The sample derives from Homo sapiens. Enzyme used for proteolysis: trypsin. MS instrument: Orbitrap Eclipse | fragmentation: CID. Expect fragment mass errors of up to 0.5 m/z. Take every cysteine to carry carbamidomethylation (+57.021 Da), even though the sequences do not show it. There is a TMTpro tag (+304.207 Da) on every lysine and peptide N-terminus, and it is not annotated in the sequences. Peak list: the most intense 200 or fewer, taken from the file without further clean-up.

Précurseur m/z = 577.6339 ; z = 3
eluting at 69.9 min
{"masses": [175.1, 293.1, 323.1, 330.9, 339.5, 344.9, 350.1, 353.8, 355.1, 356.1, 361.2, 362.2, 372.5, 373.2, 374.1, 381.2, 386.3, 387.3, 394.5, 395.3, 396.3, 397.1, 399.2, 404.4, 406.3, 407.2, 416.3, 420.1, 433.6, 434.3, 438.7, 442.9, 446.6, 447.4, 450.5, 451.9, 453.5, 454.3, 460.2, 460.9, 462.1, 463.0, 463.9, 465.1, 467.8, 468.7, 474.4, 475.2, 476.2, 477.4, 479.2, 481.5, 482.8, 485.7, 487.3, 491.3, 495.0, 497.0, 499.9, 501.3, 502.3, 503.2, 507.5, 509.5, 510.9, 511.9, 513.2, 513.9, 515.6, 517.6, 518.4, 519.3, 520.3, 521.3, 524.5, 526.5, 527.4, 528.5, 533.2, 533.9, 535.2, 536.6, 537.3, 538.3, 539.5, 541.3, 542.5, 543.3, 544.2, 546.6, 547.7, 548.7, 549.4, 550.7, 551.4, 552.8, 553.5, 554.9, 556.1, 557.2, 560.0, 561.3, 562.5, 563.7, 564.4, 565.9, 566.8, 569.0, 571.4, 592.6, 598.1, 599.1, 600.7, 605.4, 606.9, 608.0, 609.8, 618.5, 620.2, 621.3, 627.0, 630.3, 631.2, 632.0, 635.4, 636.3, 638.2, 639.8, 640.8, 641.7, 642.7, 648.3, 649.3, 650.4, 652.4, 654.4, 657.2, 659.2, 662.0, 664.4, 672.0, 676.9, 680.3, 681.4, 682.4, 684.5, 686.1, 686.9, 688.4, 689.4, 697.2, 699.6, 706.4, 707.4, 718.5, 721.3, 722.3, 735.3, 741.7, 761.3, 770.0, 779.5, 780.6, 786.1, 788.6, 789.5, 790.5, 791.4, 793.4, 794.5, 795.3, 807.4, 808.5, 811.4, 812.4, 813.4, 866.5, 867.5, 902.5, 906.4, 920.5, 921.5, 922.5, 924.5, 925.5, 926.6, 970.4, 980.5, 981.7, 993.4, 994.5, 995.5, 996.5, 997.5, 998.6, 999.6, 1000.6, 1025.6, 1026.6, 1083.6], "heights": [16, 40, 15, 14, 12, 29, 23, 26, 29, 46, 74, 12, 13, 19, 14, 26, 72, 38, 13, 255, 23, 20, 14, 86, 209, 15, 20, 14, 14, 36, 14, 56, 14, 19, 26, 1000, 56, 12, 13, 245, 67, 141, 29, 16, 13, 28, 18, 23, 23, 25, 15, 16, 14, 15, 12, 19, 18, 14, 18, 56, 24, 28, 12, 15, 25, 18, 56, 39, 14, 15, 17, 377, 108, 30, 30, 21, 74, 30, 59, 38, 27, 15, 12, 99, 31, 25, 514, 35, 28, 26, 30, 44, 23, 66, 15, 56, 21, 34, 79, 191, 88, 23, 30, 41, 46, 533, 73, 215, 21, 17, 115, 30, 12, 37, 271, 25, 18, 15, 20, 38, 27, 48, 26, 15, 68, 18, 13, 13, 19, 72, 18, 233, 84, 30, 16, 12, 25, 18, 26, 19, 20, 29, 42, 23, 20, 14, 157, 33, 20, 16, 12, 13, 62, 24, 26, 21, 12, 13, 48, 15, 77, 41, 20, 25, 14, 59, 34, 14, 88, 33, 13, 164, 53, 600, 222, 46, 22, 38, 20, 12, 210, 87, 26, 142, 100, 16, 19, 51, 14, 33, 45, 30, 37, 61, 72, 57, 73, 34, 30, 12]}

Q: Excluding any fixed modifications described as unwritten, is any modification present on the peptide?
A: Nope.

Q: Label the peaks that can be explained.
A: 361.2: y2 | 362.2: y2 13C | 404.4: b4^2 | 406.3: y6^2 | 451.9: b5-H2O^2 | 460.9: b5^2 | 463.0: y7^2 | 501.3: y4-H2O | 519.3: y4 | 520.3: y4 13C | 542.5: b6^2 | 598.1: b7-H2O^2 | 605.4: b2 | 606.9: b7^2 | 648.3: y5 | 649.3: y5 13C | 686.1: b9^2 | 706.4: b3 | 707.4: b3 13C | 789.5: b4-H2O | 793.4: y6-H2O | 794.5: y6-H2O 13C | 807.4: b4 | 808.5: b4 13C | 811.4: y6 | 812.4: y6 13C | 920.5: b5 | 921.5: b5 13C | 924.5: y7 | 925.5: y7 13C | 1025.6: y8

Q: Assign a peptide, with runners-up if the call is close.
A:
* WNTTLYEGTWR (0.99)

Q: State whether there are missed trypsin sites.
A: Zero.

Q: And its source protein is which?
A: Calpain-1 catalytic subunit (CAPN1, P07384), residues 366 to 376.

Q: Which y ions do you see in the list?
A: y2, y4, y5, y6, y7 and y8.

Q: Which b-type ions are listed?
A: b2, b3, b4, b5, b6, b7 and b9.